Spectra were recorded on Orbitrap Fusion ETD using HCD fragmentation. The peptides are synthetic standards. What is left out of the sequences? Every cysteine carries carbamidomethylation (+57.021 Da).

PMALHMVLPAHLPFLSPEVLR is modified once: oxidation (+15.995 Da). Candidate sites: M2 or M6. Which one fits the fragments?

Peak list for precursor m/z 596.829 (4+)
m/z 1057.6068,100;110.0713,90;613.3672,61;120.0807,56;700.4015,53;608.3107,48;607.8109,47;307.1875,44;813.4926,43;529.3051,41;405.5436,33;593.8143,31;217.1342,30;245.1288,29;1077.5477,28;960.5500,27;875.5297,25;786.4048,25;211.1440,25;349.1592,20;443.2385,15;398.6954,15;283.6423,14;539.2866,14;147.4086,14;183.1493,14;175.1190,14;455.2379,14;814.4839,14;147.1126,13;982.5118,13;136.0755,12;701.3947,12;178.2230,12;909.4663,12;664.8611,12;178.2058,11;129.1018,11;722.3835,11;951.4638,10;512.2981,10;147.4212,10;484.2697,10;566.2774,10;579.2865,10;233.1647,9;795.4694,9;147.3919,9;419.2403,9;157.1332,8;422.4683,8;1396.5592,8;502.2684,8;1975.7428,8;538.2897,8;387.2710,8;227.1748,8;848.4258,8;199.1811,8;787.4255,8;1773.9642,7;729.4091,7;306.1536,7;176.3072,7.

Modification at M2 explains b5 2+ at 283.6423 and b5 at 566.2774; modification at M6 does not. Localized to M2: PM(+15.99)ALHMVLPAHLPFLSPEVLR.

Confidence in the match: 95%
Annotation:
| m/z | ion |
|---|---|
| 110.0713 | imm H |
| 120.0807 | imm F |
| 175.1190 | y1 |
| 183.1493 | int(LP-CO) |
| 211.1440 | int(LP) |
| 217.1342 | int(PF-CO) |
| 245.1288 | int(PF) |
| 283.6423 | b5 2+ |
| 306.1536 | int(PAH) |
| 307.1875 | y5 2+ |
| 349.1592 | b6 2+ |
| 387.2710 | y3 |
| 398.6954 | b7 2+ |
| 405.5436 | b11 3+ |
| 419.2403 | int(LPAH) |
| 443.2385 | b12 3+ |
| 455.2379 | b8 2+ |
| 529.3051 | y9 2+ |
| 539.2866 | b10 2+ |
| 566.2774 | b5 |
| 607.8109 | b11 2+ |
| 608.3107 | b11 2+ iso1 |
| 613.3672 | y5 |
| 700.4015 | y6 |
| 701.3947 | y6 iso1 |
| 729.4091 | y13-H2O 2+ |
| 786.4048 | b14 2+ |
| 795.4694 | y7-H2O |
| 813.4926 | y7 |
| 814.4839 | y7 iso1 |
| 909.4663 | b8 |
| 960.5500 | y8 |
| 1057.6068 | y9 |
| 1077.5477 | b10 |